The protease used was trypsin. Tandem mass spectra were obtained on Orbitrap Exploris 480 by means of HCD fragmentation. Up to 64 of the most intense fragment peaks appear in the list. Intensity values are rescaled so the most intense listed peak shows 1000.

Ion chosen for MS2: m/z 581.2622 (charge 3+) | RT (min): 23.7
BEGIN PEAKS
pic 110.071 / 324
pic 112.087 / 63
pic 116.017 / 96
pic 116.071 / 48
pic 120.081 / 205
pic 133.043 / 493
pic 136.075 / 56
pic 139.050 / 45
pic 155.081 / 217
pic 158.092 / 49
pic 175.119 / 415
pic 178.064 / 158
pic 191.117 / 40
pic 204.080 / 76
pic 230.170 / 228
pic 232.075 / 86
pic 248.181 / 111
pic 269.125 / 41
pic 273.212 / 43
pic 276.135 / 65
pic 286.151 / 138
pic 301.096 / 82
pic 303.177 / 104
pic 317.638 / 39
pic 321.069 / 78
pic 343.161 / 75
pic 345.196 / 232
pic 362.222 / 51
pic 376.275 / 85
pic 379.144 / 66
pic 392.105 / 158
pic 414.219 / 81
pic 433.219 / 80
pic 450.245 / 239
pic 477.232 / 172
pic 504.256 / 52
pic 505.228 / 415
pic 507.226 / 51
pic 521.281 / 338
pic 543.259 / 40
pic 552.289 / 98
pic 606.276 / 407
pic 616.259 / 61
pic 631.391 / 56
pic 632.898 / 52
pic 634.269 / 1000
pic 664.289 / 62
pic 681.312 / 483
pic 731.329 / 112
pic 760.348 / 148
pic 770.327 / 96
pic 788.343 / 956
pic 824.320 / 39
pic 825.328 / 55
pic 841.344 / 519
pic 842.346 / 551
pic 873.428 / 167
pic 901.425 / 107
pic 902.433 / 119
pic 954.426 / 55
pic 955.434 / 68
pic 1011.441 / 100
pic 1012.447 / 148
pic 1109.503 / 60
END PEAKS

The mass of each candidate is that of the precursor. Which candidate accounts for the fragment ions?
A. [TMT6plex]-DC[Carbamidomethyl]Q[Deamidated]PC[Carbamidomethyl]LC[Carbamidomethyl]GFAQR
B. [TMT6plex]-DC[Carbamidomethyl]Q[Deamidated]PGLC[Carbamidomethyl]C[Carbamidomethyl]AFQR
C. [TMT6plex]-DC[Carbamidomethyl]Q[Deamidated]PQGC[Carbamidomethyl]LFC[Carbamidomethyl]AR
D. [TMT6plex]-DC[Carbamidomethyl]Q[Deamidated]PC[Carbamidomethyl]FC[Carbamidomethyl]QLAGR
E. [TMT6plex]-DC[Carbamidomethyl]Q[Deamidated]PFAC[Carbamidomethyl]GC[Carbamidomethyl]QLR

Answer: B
How many b and y ions does each candidate match? 8 for A, 14 for B, 6 for C, 7 for D and 6 for E.

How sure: 0.99
Assignments: [(112.09, "imm(R-NH3)"), (120.08, "imm(F)"), (133.04, "imm(C(cam))"), (155.08, "int. PG"), (158.09, "y1-NH3"), (175.12, "y1"), (204.08, "int. C[Carbamidomethyl]A-CO"), (230.17, "whole tag"), (232.08, "int. C[Carbamidomethyl]A"), (276.14, "int. FQ"), (286.15, "y2-NH3"), (303.18, "y2"), (321.07, "int. C[Carbamidomethyl]C[Carbamidomethyl]"), (345.20, "b1"), (379.14, "int. C[Carbamidomethyl]AF"), (392.11, "int. C[Carbamidomethyl]C[Carbamidomethyl]A"), (433.22, "y3-NH3"), (450.25, "y3"), (477.23, "a2"), (504.26, "y4-NH3"), (505.23, "b2"), (521.28, "y4"), (606.28, "a3"), (616.26, "b3-H2O"), (634.27, "b3"), (664.29, "y5-NH3"), (681.31, "y5"), (731.33, "b4"), (760.35, "a5"), (770.33, "b5-H2O"), (788.34, "b5"), (824.32, "y6-NH3"), (841.34, "y6"), (842.35, "y6 isotope"), (873.43, "a6"), (901.43, "b6"), (902.43, "b6 isotope"), (954.43, "y7"), (1011.44, "y8")]